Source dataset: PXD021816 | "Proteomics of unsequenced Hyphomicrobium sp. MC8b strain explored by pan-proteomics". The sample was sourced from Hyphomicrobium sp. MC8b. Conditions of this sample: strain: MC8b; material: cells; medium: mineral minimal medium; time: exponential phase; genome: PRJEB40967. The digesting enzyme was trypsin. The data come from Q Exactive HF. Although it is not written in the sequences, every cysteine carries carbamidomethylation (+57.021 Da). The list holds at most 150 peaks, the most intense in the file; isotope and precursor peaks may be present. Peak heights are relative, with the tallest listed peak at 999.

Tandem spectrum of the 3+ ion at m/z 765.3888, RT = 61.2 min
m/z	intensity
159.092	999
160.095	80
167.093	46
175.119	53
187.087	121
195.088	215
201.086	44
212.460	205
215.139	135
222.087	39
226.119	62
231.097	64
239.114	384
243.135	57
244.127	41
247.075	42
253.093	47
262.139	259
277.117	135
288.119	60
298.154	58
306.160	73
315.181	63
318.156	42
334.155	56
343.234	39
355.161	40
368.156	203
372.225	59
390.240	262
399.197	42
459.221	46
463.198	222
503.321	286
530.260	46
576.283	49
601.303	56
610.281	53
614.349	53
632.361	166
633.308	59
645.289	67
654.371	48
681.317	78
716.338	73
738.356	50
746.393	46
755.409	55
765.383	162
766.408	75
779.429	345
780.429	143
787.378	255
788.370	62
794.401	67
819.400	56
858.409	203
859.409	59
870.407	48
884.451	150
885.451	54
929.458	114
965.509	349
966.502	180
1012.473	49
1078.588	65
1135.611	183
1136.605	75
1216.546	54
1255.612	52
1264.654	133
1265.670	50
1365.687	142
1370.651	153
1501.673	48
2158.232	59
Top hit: AAWKGSGEAATEGLWFEIKDK (99%)
Formula: C105H156N26O32 | Error: +2.9 ppm | Intensity explained: 63% | Backbone bonds with an ion: 13 of 20 | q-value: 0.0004 | Precursor neutral mass: 2293.145 Da
Annotated peaks:
- 159.092: immonium W
- 965.509: y7
- 779.429: y6
- 503.321: y4
- 390.240: y3
- 262.139: y2
- 787.378: b8
- 463.198: internal WFE
- 858.409: b9
- 1135.611: y9
- 632.361: y5
- 765.383: p(3+)
- 780.429: y6+i
- 1365.687: y11
- 215.139: internal EI-CO
- 277.117: internal FE
- 1264.654: y10
- 929.458: b10
- 160.095: immonium W+i
- 1136.605: y9+i
- 306.160: internal WF-CO
- 1078.588: y8
- 231.097: internal TE
- 315.181: internal WK
- 288.119: internal TEG
- 372.225: y3-H2O
- 859.409: b9+i
- 243.135: internal EI
- 334.155: internal WF
- 601.303: b6
- 1216.546: b13
- 614.349: y5-H2O
- 1012.473: b11-H2O
- 576.283: internal LWFE
- 201.086: internal EA
- 244.127: y2-H2O